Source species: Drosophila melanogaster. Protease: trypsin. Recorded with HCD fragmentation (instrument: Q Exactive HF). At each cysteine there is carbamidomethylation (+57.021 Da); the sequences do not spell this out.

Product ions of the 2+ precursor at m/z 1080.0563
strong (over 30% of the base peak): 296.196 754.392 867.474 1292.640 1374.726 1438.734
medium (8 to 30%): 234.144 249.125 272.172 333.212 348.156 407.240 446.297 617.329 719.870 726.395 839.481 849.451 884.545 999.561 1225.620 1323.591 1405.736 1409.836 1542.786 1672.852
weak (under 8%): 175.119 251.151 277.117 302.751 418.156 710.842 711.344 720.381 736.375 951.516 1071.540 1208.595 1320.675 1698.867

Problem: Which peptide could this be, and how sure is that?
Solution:
- EFALK(+27.99)HLPEDETFQLVSK, probability 0.90

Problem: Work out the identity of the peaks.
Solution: 234.14 [y2] | 249.13 [a2] | 251.15 [int HL] | 277.12 [b2] | 333.21 [y3] | 348.16 [b3] | 407.24 [int LK(+27.99)H] | 446.30 [y4] | 617.33 [b5] | 710.84 [b12-H2O^2] | 711.34 [b12-NH3^2] | 726.40 [a6] | 736.38 [b6-H2O] | 754.39 [b6] | 839.48 [a7] | 849.45 [b7-H2O] | 867.47 [b7] | 951.52 [y8] | 1071.54 [precursor-NH3^2] | 1208.60 [b10] | 1292.64 [y11] | 1405.74 [y12] | 1542.79 [y13] | 1698.87 [y14]

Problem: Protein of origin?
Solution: Probable citrate synthase, mitochondrial (Cs1, Q9W401), residues 363 to 380; it is shared, with other genes numbering 1.

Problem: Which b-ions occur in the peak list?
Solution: b2, b3, b5, b6, b7 and b10.

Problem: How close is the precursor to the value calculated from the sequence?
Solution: Expected m/z 1080.0546; deviation +1.6 ppm.